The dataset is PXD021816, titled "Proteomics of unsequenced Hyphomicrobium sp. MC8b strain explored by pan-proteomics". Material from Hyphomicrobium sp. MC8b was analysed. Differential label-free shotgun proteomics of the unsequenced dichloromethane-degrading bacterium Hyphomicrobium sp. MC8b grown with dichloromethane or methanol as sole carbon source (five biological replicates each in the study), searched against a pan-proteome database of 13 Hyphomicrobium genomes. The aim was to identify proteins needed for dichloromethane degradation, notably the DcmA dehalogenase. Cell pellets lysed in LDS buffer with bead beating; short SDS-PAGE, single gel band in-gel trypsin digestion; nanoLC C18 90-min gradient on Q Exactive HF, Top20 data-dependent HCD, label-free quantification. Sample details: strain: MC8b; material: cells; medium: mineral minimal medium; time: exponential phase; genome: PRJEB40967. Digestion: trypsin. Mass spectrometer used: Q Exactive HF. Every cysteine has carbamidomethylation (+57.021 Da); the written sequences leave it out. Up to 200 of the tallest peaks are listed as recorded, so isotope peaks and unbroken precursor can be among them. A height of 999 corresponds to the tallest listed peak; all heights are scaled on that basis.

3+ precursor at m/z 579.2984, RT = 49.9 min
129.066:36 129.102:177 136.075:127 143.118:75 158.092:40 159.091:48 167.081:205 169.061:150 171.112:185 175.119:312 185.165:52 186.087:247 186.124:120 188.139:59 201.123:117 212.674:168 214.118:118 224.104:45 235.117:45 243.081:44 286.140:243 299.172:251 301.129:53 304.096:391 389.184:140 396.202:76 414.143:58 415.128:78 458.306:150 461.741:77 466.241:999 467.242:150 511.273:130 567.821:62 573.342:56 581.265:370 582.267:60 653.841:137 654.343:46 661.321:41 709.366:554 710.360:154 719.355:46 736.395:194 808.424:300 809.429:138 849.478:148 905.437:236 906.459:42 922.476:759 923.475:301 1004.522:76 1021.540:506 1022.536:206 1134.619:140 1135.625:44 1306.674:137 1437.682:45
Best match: LGQMGDIVNVKDGYAR
Confidence: 0.99
Formula: C74H122N22O24S; Calculated mass: 1734.8723 Da; Error: +0.6 ppm; Cleavages seen: 11 of 15; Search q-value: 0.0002; Neutral mass: 1734.873 Da
Annotation: [(136.08, "imm. Y"), (143.12, "a2"), (158.09, "y1-17"), (171.11, "b2"), (175.12, "y1"), (186.09, "int GQ"), (186.12, "int VN-28"), (214.12, "int VN"), (286.14, "int GDI"), (299.17, "b3"), (304.10, "int MGD"), (396.20, "y7-17^2"), (461.74, "y8^2"), (466.24, "y4"), (467.24, "y4 M+1"), (511.27, "y9^2"), (567.82, "y10^2"), (581.27, "y5"), (582.27, "y5 M+1"), (653.84, "y12^2"), (654.34, "y12^2 M+1"), (709.37, "y6"), (710.36, "y13-18^2"), (719.36, "y13^2"), (808.42, "y7"), (809.43, "y7 M+1"), (905.44, "y8-17"), (922.48, "y8"), (923.48, "y8 M+1"), (1004.52, "y9-17"), (1021.54, "y9"), (1022.54, "y9 M+1"), (1134.62, "y10"), (1135.63, "y10 M+1"), (1306.67, "y12")]